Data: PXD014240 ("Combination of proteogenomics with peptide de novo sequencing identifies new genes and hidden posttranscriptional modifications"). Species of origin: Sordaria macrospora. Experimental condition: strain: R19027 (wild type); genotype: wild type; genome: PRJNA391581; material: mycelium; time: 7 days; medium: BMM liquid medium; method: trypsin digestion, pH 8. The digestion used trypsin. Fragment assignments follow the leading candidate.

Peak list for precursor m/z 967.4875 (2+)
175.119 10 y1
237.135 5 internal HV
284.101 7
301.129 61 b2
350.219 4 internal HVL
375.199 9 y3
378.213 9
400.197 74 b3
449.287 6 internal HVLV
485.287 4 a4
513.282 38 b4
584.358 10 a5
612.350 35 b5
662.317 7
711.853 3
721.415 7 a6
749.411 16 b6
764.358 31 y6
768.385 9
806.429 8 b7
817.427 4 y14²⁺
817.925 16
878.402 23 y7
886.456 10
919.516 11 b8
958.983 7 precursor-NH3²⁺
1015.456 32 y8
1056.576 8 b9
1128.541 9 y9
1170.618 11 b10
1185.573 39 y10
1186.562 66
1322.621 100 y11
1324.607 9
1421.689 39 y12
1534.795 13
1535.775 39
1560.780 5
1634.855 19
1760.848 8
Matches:
1. YHVLVHGLHNPYEAER, 0.99
Mods: none
Molecular formula: C88H128N26O24
Precursor error: +0.5 ppm
Explained intensity: 73%
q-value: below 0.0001
Neutral mass: 1932.960 Da
Stretches of unproven order: Y1-H2, P11-E13, A14-E15